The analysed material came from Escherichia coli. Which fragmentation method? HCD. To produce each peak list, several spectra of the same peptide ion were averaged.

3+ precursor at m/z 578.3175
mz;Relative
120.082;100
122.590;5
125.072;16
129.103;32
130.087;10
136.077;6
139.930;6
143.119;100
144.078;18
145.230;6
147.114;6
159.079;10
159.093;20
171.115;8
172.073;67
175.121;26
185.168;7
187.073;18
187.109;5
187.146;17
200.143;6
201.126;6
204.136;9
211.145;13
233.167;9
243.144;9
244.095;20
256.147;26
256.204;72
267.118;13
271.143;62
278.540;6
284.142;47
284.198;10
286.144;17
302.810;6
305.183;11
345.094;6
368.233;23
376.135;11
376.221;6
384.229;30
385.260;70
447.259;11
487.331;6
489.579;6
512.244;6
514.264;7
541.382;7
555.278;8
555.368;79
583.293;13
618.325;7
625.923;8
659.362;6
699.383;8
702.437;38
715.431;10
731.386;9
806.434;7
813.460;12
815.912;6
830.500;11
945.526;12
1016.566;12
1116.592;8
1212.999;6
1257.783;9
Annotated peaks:
175.121 y1+ +R
385.260 y3+ +PI
555.368 y5+ +GI
702.437 y6+ +F
830.500 y7+ +Q
945.526 y8+ +D
1016.566 y9+ +A
172.073 b2+ +[Carbamidomethyl]-GG
271.143 b3+ +V
384.229 b4+ +I
618.325 b6+ +FS
368.233 y3-NH3+
699.383 b7-H2O+
144.078 a2+
243.144 a3+
143.119 VA-CO internal
159.079 AD-CO internal
171.115 VA internal
187.073 AD internal
187.109 SV internal
211.145 IP internal
244.095 DQ internal
286.144 VAD internal
447.259 VIFS internal
120.082 imm F
Hits:
1. [Carbamidomethyl]-GGVIFSVADQFGIPIR (prob. 0.99)
Chemical formula: C80H125N21O22 | Theoretical neutral mass: 1731.9308 Da | Intensity explained: 60% | From protein: Signal recognition particle receptor FtsY (ftsY, P10121) | Taxon: Escherichia coli | Residues whose order the peaks leave open: G1-G2, F5-S6, G12-I13, P14-I15